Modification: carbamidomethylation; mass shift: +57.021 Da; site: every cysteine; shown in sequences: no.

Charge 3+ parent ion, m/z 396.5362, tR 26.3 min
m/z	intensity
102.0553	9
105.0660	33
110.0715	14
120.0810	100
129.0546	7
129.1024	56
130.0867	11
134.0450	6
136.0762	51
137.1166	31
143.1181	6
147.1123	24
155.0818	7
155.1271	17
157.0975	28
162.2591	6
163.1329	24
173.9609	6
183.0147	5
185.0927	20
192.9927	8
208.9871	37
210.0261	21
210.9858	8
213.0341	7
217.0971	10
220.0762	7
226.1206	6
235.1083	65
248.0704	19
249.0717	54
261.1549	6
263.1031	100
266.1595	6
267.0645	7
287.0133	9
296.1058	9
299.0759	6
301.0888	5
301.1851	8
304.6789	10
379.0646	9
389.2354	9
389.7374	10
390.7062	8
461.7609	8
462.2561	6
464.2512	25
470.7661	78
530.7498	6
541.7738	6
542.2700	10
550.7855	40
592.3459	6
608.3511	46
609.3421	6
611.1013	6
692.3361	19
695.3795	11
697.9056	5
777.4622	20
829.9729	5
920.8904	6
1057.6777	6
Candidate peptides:
1. SCYGKKYGPK, 99%
Formula: C53H82N14O15S; Calculated mass: 1186.5805 Da; Matched intensity: 30%; Cleavages seen: 7 of 9; Measured neutral mass: 1186.587 Da
Peak identities:
y8^2: 470.7661
y1-18: 129.1024
Imm-Y: 136.0762
y9^2: 550.7855
y4: 464.2512
y1: 147.1123
y7: 777.4622
b2: 248.0704
y1-17: 130.0867
y9-17^2: 542.2700
y7^2: 389.2354
y3: 301.1851
a2: 220.0762
y5: 592.3459
y8-17^2: 462.2561

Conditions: The specimen is from Homo sapiens. The sample: material: FFPE prostate tissue; extract: whole cell protein extract; method: super-SILAC spike-in, SAX fractionation, Q Exactive. The enzyme used for digestion was trypsin. These are HCD spectra.